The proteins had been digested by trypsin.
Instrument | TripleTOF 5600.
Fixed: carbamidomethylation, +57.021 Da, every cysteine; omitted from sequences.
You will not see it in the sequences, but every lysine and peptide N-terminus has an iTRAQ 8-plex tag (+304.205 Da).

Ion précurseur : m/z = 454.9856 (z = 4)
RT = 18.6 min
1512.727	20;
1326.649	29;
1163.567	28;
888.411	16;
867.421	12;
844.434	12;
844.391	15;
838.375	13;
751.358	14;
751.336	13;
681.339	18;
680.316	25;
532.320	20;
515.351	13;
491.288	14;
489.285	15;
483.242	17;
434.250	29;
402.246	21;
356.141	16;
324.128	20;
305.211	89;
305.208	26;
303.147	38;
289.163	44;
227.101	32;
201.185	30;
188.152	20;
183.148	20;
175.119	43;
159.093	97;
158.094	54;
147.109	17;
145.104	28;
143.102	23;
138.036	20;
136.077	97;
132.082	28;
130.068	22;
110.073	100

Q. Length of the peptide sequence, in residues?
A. Residues: 12.

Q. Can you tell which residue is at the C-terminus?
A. Arginine, R.

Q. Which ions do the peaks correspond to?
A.
mz,ion
159.093,Imm-W
136.077,Imm-Y
305.211,cleaved tag
158.094,y(1)-NH3
289.163,y(3)
175.119,y(1)
1326.649,y(11)
1163.567,y(10)
402.246,y(4)
489.285,y(5)
491.288,b(1)

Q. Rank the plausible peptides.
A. WYYRPEESIGGR (prob. 0.99)

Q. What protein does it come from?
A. Chromatin remodeling protein SHL-like (Ahy_A07g035475, A0A445CDY2), residues 63 to 74; the same sequence is also encoded elsewhere (other genes: 3).

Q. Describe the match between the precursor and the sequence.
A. We calculate m/z 454.9875, so the error is -4.3 ppm.